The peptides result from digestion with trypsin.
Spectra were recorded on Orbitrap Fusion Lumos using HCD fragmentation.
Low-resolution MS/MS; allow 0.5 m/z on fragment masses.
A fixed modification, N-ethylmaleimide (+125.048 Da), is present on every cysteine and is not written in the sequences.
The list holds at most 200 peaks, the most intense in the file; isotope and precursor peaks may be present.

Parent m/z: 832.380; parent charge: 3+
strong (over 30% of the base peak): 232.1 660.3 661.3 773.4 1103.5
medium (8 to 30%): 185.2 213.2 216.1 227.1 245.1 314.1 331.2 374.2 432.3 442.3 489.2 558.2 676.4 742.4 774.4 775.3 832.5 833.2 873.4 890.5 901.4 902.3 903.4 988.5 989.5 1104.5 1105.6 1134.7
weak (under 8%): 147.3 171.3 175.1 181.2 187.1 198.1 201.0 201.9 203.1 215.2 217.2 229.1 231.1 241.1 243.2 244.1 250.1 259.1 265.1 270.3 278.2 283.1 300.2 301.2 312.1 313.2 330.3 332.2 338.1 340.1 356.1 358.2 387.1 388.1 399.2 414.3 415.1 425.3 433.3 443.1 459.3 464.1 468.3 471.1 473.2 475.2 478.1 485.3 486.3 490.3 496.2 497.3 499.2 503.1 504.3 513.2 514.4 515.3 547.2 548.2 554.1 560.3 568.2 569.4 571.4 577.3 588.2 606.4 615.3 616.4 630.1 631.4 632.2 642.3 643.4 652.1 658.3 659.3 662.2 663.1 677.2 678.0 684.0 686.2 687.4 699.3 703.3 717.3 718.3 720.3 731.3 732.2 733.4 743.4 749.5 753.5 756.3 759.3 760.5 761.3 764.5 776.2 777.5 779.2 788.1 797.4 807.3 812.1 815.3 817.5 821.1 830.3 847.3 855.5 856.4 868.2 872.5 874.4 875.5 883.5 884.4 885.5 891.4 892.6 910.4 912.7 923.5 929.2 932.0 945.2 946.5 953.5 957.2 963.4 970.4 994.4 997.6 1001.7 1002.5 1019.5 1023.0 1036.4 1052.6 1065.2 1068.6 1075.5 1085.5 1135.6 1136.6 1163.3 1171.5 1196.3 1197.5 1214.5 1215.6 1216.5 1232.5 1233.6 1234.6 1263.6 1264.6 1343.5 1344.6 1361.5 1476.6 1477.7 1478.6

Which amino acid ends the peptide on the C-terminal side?
Arginine, written R.

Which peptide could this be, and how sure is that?
VLGENYTLEDEEDSQICTVGR (confidence 99%)

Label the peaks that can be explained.
175.1 (y1 +R); 232.1 (y2 +G); 331.2 (y3 +V); 432.3 (y4 +T); 660.3 (y5 +C); 773.4 (y6 +I); 901.4 (y7 +Q); 988.5 (y8 +S); 1103.5 (y9 +D); 213.2 (b2 +VL); 270.3 (b3 +G); 399.2 (b4 +E); 513.2 (b5 +N); 676.4 (b6 +Y); 890.5 (b8 +TL); 1019.5 (b9 +E); 1134.7 (b10 +D); 1263.6 (b11 +E); 314.1 (y3-17); 873.4 (b8-17); 185.2 (a2); 433.3 (y4 iso1); 661.3 (y5 iso1); 677.2 (b6 iso1); 774.4 (y6 iso1); 874.4 (b8-17 iso1); 891.4 (b8 iso1); 902.3 (y7 iso1); 989.5 (y8 iso1); 1104.5 (y9 iso1); 1135.6 (b10 iso1); 1264.6 (b11 iso1)